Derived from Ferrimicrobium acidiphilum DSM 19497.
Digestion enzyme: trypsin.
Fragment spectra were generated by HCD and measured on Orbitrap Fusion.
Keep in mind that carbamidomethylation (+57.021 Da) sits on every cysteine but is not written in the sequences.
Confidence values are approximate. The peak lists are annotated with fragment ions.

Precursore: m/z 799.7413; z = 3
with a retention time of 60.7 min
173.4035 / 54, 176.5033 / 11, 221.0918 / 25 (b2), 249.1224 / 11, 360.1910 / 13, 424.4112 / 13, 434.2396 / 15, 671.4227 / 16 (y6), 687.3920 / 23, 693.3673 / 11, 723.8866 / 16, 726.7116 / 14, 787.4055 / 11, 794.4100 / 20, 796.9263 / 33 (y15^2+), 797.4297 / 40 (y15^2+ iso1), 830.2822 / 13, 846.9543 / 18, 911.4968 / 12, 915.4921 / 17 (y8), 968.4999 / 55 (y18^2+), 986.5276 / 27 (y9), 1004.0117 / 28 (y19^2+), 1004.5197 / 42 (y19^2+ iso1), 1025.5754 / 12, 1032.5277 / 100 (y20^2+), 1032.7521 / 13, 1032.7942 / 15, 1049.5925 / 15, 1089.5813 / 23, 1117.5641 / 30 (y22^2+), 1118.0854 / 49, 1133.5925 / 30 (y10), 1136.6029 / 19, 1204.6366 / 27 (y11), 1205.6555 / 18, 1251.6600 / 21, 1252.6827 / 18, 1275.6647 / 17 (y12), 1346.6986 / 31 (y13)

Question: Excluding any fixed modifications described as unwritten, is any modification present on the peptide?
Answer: No modifications to list.

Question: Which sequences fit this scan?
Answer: YGLGADEVFVAAAFADEGPTIKR
Reliability: high